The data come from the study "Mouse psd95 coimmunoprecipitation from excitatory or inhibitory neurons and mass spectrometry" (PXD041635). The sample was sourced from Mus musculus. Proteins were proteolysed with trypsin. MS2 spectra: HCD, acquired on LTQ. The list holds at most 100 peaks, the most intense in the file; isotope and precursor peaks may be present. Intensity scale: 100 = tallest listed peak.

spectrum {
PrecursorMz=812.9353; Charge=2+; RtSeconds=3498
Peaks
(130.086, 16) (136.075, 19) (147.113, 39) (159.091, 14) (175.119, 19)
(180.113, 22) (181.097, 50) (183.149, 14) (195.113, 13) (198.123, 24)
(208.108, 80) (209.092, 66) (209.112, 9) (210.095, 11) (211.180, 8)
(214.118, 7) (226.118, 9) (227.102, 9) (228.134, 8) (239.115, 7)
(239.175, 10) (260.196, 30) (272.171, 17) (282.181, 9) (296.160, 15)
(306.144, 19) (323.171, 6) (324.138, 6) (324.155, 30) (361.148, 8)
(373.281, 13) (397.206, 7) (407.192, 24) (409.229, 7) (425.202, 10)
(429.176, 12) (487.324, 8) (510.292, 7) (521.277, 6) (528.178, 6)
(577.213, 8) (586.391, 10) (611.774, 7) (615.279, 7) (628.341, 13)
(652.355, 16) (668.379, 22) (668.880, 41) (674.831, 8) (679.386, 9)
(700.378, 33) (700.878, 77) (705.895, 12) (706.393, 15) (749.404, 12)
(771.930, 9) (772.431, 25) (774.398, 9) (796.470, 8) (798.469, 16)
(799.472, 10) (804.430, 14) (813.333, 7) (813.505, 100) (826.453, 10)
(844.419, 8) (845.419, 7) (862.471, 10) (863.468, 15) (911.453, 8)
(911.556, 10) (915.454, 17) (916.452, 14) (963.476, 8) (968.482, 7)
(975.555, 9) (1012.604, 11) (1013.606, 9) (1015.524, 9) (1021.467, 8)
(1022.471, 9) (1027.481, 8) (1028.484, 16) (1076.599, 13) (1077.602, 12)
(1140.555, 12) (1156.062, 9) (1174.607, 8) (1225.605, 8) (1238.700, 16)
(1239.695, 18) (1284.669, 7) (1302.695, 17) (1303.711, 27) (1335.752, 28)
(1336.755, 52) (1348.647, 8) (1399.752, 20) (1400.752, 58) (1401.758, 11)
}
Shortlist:
1. QPPPETIM[Oxidation]EVNLLK (confidence 99%)
Mods: oxidation on M8; Explained intensity: 39%; Bonds covered: 10 of 13; Source protein: Disks large homolog 3 (Dlg3, P70175); Position in protein: 236-249; Measured neutral mass: 1623.856 Da; Order not fixed by the main ion series: Q1-P2, P4-E5, M8-E9
Assigned peaks: 130.09 [y1-NH3], 147.11 [y1], 198.12 [a2], 208.11 [b2-H2O], 209.09 [b2-NH3], 209.11 [b2-H2O 13C], 210.10 [b2-NH3 13C], 226.12 [b2], 260.20 [y2], 306.14 [b3-NH3], 323.17 [b3], 324.16 [internal-PPE], 373.28 [y3], 425.20 [internal-PPET], 487.32 [y4], 586.39 [y5], 668.38 [y12-CH4SO++], 700.38 [y12++], 798.47 [y7-CH4SO], 799.47 [y7-CH4SO 13C], 862.47 [y7], 911.56 [y8-CH4SO], 975.56 [y8], 1012.60 [y9-CH4SO], 1013.61 [y9-CH4SO 13C], 1021.47 [b9-H2O], 1022.47 [b9-H2O 13C], 1076.60 [y9], 1077.60 [y9 13C], 1238.70 [y11-CH4SO], 1239.70 [y11-CH4SO 13C], 1302.70 [y11], 1335.75 [y12-CH4SO], 1348.65 [b12-NH3], 1399.75 [y12]